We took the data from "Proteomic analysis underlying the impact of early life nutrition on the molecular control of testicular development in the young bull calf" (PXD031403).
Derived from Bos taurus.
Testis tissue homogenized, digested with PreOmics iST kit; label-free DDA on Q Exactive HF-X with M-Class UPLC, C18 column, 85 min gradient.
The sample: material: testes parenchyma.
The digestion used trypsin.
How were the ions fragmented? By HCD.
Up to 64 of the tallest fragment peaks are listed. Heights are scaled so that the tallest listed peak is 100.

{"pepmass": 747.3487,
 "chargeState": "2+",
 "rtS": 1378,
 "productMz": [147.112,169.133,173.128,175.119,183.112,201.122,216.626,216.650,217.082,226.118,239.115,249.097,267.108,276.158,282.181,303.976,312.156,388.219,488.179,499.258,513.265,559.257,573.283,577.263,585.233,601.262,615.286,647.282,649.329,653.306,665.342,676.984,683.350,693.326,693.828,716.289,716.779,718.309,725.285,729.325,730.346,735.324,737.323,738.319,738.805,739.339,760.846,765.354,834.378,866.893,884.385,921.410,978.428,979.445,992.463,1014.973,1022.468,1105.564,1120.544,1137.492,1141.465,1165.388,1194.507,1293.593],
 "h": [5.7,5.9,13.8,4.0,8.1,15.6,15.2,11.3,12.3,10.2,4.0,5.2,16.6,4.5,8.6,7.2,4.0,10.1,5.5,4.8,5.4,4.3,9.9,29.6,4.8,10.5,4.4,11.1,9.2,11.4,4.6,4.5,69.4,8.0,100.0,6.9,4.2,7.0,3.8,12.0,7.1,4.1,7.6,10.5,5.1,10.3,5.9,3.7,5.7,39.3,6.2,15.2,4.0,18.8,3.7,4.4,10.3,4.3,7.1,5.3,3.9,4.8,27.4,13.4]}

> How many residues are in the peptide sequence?
Length: 15 residues.

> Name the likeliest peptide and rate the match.
VTVGDTSC[Carbamidomethyl]TGQGPSK (confidence 0.99)

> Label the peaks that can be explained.
147.112 is y_1 | 173.128 is a_2 | 183.112 is b_2-H2O | 201.122 is b_2 | 282.181 is b_3-H2O | 388.219 is y_4 | 499.258 is y_5-NH3 | 573.283 is b_6 | 647.282 is y_13++ | 834.378 is y_8 | 921.410 is b_9 | 978.428 is b_10 | 1022.468 is y_10 | 1137.492 is y_11 | 1194.507 is y_12 | 1293.593 is y_13

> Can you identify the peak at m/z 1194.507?
mz=1194.507; ion=y_12; description=the last 12 residues (GDTSCTGQGPSK), charge 1+

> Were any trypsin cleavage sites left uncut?
None present.

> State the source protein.
RISC-loading complex subunit TARBP2 (TARBP2, Q0IIG6), residues 66 to 80.

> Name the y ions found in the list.
y1, y4, y8, y10, y11, y12 and y13.